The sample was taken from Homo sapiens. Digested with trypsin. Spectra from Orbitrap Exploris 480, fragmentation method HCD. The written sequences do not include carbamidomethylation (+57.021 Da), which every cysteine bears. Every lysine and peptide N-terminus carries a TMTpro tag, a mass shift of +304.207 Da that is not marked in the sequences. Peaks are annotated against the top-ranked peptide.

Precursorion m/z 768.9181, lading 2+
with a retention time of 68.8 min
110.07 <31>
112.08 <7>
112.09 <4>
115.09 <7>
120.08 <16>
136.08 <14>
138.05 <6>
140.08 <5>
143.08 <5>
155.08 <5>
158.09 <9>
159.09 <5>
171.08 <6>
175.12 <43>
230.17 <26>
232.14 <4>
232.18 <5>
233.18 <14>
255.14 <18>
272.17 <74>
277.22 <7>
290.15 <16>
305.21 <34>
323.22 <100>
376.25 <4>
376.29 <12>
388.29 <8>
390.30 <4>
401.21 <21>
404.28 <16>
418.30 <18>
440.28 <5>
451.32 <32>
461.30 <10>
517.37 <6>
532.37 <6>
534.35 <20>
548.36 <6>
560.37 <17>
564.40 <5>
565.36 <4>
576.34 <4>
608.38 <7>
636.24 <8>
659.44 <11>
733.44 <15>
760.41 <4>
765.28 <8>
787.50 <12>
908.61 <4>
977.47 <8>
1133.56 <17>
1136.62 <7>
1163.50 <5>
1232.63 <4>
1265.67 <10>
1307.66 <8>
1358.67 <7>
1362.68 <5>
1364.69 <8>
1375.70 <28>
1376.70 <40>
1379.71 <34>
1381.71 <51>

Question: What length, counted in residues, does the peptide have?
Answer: Residue count: 11.

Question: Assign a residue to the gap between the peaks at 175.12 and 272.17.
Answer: Taking the difference yields 97.05, in agreement with proline (P), residue mass 97.05.

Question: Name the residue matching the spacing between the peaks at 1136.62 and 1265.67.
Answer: The gap is 129.05, which matches glutamate (E), residue mass 129.04.

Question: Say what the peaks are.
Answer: 175.12 y1, 272.17 y2, 401.21 y3, 977.47 y8, 1133.56 y10, 404.28 b1, 461.30 b2, 560.37 b3, 659.44 b4, 787.50 b5, 1136.62 b8, 1265.67 b9, 158.09 y1-NH3, 255.14 y2-NH3, 376.29 a1, 532.37 a3, 760.41 precursor-NH3²⁺, 112.09 imm R-NH3, 120.08 imm F, 305.21 intact tag

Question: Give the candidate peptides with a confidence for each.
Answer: VGVVQFSDEPR, probability 0.99

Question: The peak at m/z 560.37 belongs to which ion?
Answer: The peak at m/z 560.37 is the ion b3, which here means the first 3 residues (VGV), charge 1+.

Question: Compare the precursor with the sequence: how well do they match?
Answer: Calc. m/z 768.9207, error -3.4 ppm.

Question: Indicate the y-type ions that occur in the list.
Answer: y1, y2, y3, y8 and y10.